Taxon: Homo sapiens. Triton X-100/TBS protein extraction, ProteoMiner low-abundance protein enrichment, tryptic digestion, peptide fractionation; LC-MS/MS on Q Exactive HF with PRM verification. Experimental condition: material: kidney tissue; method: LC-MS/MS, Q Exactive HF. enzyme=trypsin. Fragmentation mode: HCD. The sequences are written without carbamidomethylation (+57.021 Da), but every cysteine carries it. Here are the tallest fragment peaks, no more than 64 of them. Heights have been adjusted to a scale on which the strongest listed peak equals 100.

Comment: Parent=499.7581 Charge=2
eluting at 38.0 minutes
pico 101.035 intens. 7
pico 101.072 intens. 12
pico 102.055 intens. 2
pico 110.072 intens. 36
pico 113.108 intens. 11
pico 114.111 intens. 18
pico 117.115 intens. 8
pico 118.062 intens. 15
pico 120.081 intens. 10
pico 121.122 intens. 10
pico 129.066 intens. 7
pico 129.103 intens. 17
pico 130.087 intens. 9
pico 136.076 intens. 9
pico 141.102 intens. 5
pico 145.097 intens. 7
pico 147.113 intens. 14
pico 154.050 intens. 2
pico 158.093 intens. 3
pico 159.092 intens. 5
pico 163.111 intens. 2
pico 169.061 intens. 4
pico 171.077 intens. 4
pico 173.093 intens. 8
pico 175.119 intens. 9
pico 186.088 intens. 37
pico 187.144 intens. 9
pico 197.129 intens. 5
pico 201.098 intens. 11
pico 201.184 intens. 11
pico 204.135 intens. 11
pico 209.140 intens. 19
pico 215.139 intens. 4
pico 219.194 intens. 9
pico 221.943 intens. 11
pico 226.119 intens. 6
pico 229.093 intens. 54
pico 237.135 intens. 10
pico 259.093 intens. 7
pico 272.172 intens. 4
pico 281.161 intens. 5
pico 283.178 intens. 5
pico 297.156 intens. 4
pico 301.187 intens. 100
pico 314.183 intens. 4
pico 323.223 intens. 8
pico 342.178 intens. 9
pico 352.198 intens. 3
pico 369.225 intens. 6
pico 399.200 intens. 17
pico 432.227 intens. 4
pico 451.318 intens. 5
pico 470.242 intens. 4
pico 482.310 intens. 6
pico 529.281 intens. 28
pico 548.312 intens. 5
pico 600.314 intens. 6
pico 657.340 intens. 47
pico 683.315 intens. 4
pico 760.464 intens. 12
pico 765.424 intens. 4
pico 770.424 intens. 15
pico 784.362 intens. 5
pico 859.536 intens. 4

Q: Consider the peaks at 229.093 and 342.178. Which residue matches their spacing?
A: Gap of 113.085 observed, consistent with residue mass 113.084 for leucine or isoleucine (L/I).

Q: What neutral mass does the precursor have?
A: 997.502 Da, from (m/z − 1.00728) × 2.

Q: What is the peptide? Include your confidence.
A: [+43.0058]-GQIGAPMPGK
Confidence in the match: 99%
Alternatives: none found

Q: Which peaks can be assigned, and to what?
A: 147.113 -> y(1); 204.135 -> y(2); 301.187 -> y(3); 432.227 -> y(4); 529.281 -> y(5); 600.314 -> y(6); 657.340 -> y(7); 770.424 -> y(8); 101.035 -> b(1); 229.093 -> b(2); 342.178 -> b(3); 399.200 -> b(4); 129.103 -> y(1)-H2O; 130.087 -> y(1)-NH3; 283.178 -> y(3)-H2O; 201.098 -> a(2); 314.183 -> a(3); 129.066 -> internal GA; 226.119 -> internal GAP; 101.072 -> immonium Q

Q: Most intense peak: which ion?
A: The ion y(3) gives the peak at m/z 301.187; it corresponds to the last 3 residues (PGK), charge 1+.

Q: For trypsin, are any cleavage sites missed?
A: No.

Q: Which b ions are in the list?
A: b1, b2, b3 and b4.